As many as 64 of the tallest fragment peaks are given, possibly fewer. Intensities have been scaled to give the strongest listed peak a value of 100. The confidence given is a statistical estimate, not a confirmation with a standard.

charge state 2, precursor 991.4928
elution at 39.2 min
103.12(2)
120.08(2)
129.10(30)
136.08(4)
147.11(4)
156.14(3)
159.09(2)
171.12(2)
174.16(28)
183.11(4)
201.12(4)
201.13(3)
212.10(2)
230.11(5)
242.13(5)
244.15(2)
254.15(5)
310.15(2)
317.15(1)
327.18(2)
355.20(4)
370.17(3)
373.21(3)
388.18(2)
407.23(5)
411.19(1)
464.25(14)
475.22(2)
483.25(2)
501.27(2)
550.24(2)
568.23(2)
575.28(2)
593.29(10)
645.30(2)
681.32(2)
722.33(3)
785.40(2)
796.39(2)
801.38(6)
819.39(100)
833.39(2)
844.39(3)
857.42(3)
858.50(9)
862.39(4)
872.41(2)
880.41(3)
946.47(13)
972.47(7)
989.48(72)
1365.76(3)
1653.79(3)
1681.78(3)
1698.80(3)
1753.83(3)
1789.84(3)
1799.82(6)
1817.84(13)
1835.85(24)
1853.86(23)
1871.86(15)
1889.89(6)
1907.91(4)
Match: LSATQSEYLGIPEEGPYK
Probability: 99%
Mass error: +1.5 ppm
Matched intensity: 66%
Precursor neutral mass: 1980.971 Da
Fragment assignments:
103.12(2) [n/a]
120.08(2) [n/a]
129.10(30) [y1-H2O]
136.08(4) [imm(Y)]
147.11(4) [y1]
156.14(3) [n/a]
159.09(2) [n/a]
171.12(2) [n/a]
174.16(28) [n/a]
183.11(4) [b2-H2O]
201.12(4) [b2]
201.13(3) [n/a]
212.10(2) [TQ-H2O internal]
230.11(5) [TQ internal]
242.13(5) [n/a]
244.15(2) [n/a]
254.15(5) [b3-H2O]
310.15(2) [n/a]
317.15(1) [TQS internal]
327.18(2) [n/a]
355.20(4) [b4-H2O]
370.17(3) [n/a]
373.21(3) [b4]
388.18(2) [SATQ internal]
407.23(5) [y3]
411.19(1) [n/a]
464.25(14) [y4]
475.22(2) [n/a]
483.25(2) [b5-H2O]
501.27(2) [b5]
550.24(2) [n/a]
568.23(2) [n/a]
575.28(2) [y5-H2O]
593.29(10) [y5]
645.30(2) [n/a]
681.32(2) [n/a]
722.33(3) [y6]
785.40(2) [n/a]
796.39(2) [y14-H2O++]
801.38(6) [y7-H2O]
819.39(100) [y7]
833.39(2) [n/a]
844.39(3) [n/a]
857.42(3) [n/a]
858.50(9) [n/a]
862.39(4) [b8-H2O]
872.41(2) [n/a]
880.41(3) [b8]
946.47(13) [n/a]
972.47(7) [y9-NH3]
989.48(72) [y9]
1365.76(3) [n/a]
1653.79(3) [n/a]
1681.78(3) [n/a]
1698.80(3) [n/a]
1753.83(3) [n/a]
1789.84(3) [n/a]
1799.82(6) [n/a]
1817.84(13) [b17-H2O]
1835.85(24) [b17]
1853.86(23) [n/a]
1871.86(15) [n/a]
1889.89(6) [n/a]
1907.91(4) [n/a]

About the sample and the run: The digesting enzyme was trypsin.